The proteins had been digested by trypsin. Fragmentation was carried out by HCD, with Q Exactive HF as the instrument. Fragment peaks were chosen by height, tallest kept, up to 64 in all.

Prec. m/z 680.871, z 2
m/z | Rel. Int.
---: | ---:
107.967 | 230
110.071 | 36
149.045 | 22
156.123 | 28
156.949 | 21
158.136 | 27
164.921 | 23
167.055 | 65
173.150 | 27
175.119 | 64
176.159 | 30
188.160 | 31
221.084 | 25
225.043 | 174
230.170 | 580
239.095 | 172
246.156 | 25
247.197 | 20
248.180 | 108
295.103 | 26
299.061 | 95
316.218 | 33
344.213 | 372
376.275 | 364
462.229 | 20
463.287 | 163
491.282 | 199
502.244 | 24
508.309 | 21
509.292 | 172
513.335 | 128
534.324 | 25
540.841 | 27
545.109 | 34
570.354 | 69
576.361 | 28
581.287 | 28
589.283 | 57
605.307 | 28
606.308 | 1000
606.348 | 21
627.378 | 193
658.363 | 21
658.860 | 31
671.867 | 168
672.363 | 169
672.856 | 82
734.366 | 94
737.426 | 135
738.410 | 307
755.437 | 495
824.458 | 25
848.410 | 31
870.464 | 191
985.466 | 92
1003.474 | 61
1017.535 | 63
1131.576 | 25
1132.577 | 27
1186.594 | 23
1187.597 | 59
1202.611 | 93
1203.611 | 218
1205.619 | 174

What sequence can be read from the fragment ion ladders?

The uncharged mass of the precursor at m/z 680.871 (2+) is 1359.727 Da.

In the y series, reading runs from the C-terminus and begins at water plus a proton (19.018):
y1 376.275: +357.257 = K(+229.16)
y2 513.335: +137.060 = H
y3 570.354: +57.019 = G
y4 627.378: +57.024 = G
y5 755.437: +128.059 = Q
y6 870.464: +115.027 = a mass that would fit D
y7 1017.535: +147.071 = F
From the last y ion to the intact peptide (MH+): 343.20 = N with the terminal +229.16

b ladder, read from the N-terminal end, beginning with a proton (1.007):
b1 344.213: +343.206 = N with the terminal +229.16
b2 491.282: +147.069 = F
b3 606.308: +115.026 = a mass that would fit D
b4 734.366: +128.058 = Q
b(n) 848.410: +114.044 = a mass that would fit N, or G + G
b(n) 985.466: +137.056 = H
Gap between the last b ion and the whole peptide (MH+, less water): 357.26 = K(+229.16)

Result: [+229.1629]-NF<gap 115.026>QGGHK[+229.1629], incomplete where a mass is shown.

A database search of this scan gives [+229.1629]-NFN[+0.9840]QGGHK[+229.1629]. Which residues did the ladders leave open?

N[+0.9840] weighs 115.027, for the gap of 115.026.
The whole peptide comes to 1359.730 Da, against 1359.727 measured.

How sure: 99%
Peak assignments: {"110.071": "Imm-H", "230.170": "whole tag", "316.218": "a1", "344.213": "b1", "376.275": "y1", "463.287": "a2", "491.282": "b2", "513.335": "y2", "570.354": "y3", "589.283": "b3-NH3", "606.308": "b3", "627.378": "y4", "671.867": "precursor-H2O 2+", "672.363": "precursor-NH3 2+", "734.366": "b4", "738.410": "y5-NH3", "755.437": "y5", "848.410": "b6", "870.464": "y6", "985.466": "b7", "1017.535": "y7"}